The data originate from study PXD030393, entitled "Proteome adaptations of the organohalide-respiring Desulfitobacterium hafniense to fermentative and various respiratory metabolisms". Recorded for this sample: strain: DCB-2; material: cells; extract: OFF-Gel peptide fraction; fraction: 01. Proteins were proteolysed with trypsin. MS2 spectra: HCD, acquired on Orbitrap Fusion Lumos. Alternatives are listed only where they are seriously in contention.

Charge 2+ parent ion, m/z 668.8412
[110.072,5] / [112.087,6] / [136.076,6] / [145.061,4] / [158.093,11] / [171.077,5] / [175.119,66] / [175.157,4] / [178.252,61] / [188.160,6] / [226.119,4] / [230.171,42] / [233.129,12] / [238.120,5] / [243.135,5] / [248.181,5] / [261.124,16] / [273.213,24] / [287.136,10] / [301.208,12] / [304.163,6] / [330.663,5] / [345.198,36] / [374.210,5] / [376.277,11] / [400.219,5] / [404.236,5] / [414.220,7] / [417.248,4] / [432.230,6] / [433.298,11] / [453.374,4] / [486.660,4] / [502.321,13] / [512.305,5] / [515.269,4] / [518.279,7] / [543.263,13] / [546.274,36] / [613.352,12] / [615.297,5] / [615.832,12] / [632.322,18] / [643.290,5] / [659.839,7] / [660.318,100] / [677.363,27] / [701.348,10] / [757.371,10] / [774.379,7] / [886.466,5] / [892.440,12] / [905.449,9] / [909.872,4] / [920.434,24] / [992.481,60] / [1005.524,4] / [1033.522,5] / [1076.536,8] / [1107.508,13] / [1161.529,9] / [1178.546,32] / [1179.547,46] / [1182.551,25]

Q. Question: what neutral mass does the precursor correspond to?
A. 1335.668 Da, from (m/z − 1.00728) × 2.

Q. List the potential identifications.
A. [TMT6plex]-DSNNPYLER, confident

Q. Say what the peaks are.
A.
immonium R-NH3 112.087
immonium Y 136.076
y1-NH3 158.093
y1 175.119
whole tag 230.171
internal PY-CO 233.129
internal LE 243.135
internal PY 261.124
y2-NH3 287.136
y2 304.163
b1 345.198
internal PYL 374.210
y3-NH3 400.219
a2 404.236
b2-H2O 414.220
y3 417.248
b2 432.230
a3 518.279
b3 546.274
a4 632.322
b4-NH3 643.290
prec-H2O++ 659.839
b4 660.318
y5 677.363
b5 757.371
y6-NH3 774.379
a6 892.440
y7 905.449
b6 920.434
y8 992.481
a7 1005.524
b7 1033.522

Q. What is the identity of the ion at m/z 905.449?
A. The identity of the m/z 905.449 peak is y7: the last 7 residues (NNPYLER), charge 1+.

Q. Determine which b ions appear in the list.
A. b1, b2, b3, b4, b5, b6 and b7.